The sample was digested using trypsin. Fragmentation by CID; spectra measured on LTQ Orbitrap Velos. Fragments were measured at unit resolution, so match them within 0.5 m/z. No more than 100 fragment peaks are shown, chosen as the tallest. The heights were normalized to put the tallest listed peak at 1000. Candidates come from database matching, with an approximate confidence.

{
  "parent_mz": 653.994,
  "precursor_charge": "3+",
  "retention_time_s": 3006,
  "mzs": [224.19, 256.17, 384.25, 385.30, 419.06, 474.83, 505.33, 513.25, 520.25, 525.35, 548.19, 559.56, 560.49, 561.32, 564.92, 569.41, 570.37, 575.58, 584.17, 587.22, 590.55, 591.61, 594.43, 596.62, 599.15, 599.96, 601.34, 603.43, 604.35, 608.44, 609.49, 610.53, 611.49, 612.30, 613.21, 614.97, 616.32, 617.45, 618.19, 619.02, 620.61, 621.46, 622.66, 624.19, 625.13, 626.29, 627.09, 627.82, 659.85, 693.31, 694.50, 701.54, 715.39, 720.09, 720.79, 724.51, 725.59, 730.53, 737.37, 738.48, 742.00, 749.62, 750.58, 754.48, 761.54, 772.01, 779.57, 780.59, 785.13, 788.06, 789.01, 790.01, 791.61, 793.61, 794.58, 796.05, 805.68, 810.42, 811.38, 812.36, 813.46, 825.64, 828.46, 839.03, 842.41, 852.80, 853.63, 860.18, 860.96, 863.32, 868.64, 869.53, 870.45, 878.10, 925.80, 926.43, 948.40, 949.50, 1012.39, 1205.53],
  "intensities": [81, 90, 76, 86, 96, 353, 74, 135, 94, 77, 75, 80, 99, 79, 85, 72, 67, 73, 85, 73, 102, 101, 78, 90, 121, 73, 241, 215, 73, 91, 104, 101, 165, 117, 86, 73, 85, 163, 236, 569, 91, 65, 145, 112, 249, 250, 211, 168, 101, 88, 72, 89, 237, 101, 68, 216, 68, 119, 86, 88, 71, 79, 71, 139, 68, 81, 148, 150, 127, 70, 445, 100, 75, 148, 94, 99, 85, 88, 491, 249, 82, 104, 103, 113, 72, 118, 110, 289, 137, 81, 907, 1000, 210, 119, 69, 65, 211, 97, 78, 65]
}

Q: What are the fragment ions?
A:
b2: 224.19
y2: 256.17
b3: 384.25
y3: 385.30
y8++: 474.83
y4 or b4: 513.25
b10++: 575.58
y11++: 603.43
b5-H2O: 624.19
b5-NH3 or y16+++: 625.13
y5: 626.29
y12++: 659.85
y13++ or b13++: 724.51
y6-NH3 or b6-H2O: 737.37
y6: 754.48
y14++: 789.01
y7: 811.38
y7 isotope: 812.36
b7: 842.41
b15++: 852.80
y15++: 868.64
y8: 948.40
y8 isotope: 949.50
b9: 1012.39
y11: 1205.53

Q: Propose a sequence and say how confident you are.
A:
* SK[Label:13C(6)15N(2)]C[Carbamidomethyl]EELSGLHGQLQEAR[Label:13C(6)15N(4)], almost certain, 99%

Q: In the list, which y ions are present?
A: y2, y3, y5, y6, y7, y8, y11, y12, y14 and y15.